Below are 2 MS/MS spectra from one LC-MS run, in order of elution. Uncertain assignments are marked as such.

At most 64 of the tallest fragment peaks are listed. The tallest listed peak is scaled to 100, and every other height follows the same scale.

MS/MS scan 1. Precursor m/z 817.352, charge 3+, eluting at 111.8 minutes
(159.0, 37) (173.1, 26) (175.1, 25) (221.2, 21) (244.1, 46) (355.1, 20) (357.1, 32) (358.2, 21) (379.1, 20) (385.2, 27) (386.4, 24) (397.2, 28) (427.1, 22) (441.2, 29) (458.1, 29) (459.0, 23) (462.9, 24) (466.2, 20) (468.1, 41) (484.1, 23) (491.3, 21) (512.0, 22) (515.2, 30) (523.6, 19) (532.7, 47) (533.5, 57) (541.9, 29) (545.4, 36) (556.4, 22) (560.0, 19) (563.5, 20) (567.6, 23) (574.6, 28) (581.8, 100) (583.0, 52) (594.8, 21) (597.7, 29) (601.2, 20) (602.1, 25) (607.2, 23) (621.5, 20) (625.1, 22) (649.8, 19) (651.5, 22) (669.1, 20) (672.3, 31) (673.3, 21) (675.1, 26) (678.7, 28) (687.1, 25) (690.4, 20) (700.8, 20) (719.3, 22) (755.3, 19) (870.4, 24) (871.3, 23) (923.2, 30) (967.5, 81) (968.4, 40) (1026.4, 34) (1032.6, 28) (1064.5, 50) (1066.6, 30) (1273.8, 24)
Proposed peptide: SGVNTLDTSSSS(ph)APPS(ph)EASEPLR isolated at M+1
P(correct): 0.30
Alternatives: SGVNTLDTSS(ph)SSAPPS(ph)EASEPLR isolated at M+1 (0.15); SGVNTLDTS(ph)SSSAPPS(ph)EASEPLR isolated at M+1 (0.15); SGVNTLDTSSS(ph)SAPPS(ph)EASEPLR isolated at M+1 (0.15); none of these (0.25)
Same sequence; the site is what is uncertain.
Observed mass: 2449.034 Da (M+1 peak)
Assigned peaks (first sequence):
  175.1 y1
  244.1 b3
  385.2 y3
  441.2 b5-H2O
  533.5 y9²⁺
  560.0 b12-H3PO4²⁺
  581.8 y10²⁺
  601.2 y5
  672.3 y6
  687.1 b7
  700.8 y12²⁺
  870.4 y8-H3PO4
  967.5 y9-H3PO4
  1032.6 b21-H3PO4²⁺
  1064.5 y10-H3PO4

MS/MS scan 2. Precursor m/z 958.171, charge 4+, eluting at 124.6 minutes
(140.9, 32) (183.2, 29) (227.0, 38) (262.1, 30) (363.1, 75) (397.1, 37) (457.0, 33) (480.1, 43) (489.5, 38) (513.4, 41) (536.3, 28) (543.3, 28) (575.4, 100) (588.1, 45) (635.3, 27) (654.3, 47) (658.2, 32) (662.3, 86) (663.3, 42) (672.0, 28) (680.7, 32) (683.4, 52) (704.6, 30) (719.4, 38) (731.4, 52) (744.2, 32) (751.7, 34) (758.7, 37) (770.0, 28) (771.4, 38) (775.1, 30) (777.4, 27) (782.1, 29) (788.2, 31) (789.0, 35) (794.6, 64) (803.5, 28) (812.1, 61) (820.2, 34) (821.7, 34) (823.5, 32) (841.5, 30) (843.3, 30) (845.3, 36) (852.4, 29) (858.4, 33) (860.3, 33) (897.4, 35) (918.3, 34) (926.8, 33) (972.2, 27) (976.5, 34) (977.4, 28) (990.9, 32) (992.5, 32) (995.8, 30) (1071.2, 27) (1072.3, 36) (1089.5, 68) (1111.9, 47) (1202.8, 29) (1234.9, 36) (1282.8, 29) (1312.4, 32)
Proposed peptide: NRTPFDGTSIIS(ph)EGNES(ph)LQSTNSNESQISPDSTR isolated at M+1
P(correct): 0.10
Alternatives: NRTPFDGTSIISEGNESLQS(ph)TNS(ph)NESQISPDSTR isolated at M+1 (0.05); NRTPFDGTSIISEGNESLQS(ph)TNSNES(ph)QISPDSTR isolated at M+1 (0.05); NRTPFDGTSIISEGNES(ph)LQS(ph)TNSNESQISPDSTR isolated at M+1 (0.05); none of these (0.75)
Same sequence; the site is what is uncertain.
Observed mass: 3828.655 Da (M+1 peak)
Assigned peaks (first sequence):
  363.1 y3
  575.4 y5
  662.3 y6
  663.3 y6+i
  731.4 b6
  788.2 b7
  812.1 y15²⁺
  976.5 b9
  1089.5 b10
  1202.8 b11

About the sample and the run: The sample was taken from Saccharomyces cerevisiae. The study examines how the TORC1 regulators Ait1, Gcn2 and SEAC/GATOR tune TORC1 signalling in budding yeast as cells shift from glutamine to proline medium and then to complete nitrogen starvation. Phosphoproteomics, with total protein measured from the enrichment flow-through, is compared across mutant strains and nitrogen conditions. The sample was digested using trypsin. Acquired on Orbitrap Fusion Lumos. MS2 resolution: low (0.5 m/z tolerance).